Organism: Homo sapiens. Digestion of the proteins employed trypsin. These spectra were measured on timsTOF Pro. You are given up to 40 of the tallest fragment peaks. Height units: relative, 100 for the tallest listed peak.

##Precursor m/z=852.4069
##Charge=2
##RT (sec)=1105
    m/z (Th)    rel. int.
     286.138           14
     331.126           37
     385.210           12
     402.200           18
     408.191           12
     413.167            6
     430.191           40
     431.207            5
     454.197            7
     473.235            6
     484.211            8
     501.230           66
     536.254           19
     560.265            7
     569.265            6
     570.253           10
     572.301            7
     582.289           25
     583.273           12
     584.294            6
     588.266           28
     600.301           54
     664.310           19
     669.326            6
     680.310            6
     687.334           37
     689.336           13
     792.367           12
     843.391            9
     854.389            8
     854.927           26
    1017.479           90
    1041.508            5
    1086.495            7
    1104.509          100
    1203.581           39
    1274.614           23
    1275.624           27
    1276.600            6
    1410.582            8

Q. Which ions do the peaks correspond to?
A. 408.191 (y3 +C(pam)SK); 536.254 (y4 +Q); 664.310 (y5 +Q); 792.367 (y6 +Q); 1017.479 (y8 +PQ); 1104.509 (y9 +S); 1203.581 (y10 +V); 1274.614 (y11 +A); 331.126 (b3 +SQD); 430.191 (b4 +V); 501.230 (b5 +A); 600.301 (b6 +V); 687.334 (b7 +S); 1086.495 (y9-H2O); 413.167 (b4-NH3); 582.289 (b6-H2O); 583.273 (b6-NH3); 669.326 (b7-H2O); 402.200 (a4); 473.235 (a5); 572.301 (a6); 843.391 (parent-H2O++); 286.138 (DVA internal); 385.210 (DVAV internal); 1275.624 (y11 13C)

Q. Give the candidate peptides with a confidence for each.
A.
1) SQDVAVSPQQQQC(pam)SK: 99%

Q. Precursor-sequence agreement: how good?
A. Theoretical m/z 852.4045; mass error +2.8 ppm.

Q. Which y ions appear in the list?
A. y3, y4, y5, y6, y8, y9, y10 and y11.

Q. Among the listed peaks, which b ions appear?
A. b3, b4, b5, b6 and b7.